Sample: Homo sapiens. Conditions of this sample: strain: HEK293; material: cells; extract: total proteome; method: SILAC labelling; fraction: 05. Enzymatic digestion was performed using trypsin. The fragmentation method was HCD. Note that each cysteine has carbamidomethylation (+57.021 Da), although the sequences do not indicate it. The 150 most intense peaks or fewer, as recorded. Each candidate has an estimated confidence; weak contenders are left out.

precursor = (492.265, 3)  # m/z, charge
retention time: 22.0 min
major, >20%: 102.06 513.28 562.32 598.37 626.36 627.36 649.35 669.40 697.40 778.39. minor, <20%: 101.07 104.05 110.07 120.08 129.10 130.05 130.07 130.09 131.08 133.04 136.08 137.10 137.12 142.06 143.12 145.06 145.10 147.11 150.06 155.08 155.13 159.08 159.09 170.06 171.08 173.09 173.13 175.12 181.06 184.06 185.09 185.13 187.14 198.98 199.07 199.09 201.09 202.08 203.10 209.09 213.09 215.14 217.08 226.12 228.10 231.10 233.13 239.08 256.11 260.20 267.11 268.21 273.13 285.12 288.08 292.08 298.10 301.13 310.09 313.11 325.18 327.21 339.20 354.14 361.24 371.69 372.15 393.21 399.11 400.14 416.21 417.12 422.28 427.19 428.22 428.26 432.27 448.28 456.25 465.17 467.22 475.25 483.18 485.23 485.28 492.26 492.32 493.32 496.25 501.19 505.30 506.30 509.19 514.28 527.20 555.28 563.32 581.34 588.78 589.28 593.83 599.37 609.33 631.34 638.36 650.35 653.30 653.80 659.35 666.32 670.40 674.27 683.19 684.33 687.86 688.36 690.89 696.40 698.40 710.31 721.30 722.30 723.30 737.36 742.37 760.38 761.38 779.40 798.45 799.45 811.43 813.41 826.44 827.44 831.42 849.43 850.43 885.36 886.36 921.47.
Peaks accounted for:
* 147.11 = y1 +K
* 260.20 = y2 +L
* 361.24 = y3 +T
* 448.28 = y4 +S
* 505.30 = y5 +G
* 562.32 = y6 +G
* 649.35 = y7 +S
* 325.18 = y7 2+
* 778.39 = y8 +E
* 849.43 = y9 +A
* 327.21 = b3 +RAV
* 456.25 = b4 +E
* 513.28 = b5 +G
* 626.36 = b6 +L
* 697.40 = b7 +A
* 826.44 = b8 +E
* 129.10 = y1-H2O
* 130.09 = y1-NH3
* 631.34 = y7-H2O
* 760.38 = y8-H2O
* 831.42 = y9-H2O
* 416.21 = y9-H2O 2+
* 496.25 = b5-NH3
* 609.33 = b6-NH3
* 428.26 = a4
* 485.28 = a5
* 598.37 = a6
* 669.40 = a7
* 798.45 = a8
* 145.06 = internal SG
* 173.09 = internal AE-CO
* 185.13 = internal LA
* 187.14 = internal TL-CO
* 199.07 = internal ES-H2O
* 201.09 = internal AE
* 202.08 = internal SGG
* 215.14 = internal TL
* 217.08 = internal ES
* 102.06 = Imm-E
* 506.30 = y5 isotope
* 514.28 = b5 isotope
* 563.32 = y6 isotope
* 599.37 = a6 isotope
* 627.36 = b6 isotope
* 650.35 = y7 isotope
* 670.40 = a7 isotope
* 698.40 = b7 isotope
* 761.38 = y8-H2O isotope
* 779.40 = y8 isotope
* 799.45 = a8 isotope
* 827.44 = b8 isotope
* 850.43 = y9 isotope
Rank 1: RAVEGLAESGGSTLK
ID confidence: firm
Elemental formula: C61H107N19O23 | Theoretical neutral mass: 1473.7787 Da | Matched intensity: 64% | Protein: Histone acetyltransferase KAT6A (KAT6A, Q92794) | Organism: Homo sapiens | Precursor neutral mass: 1473.773 Da | Order taken from the database: R1-V3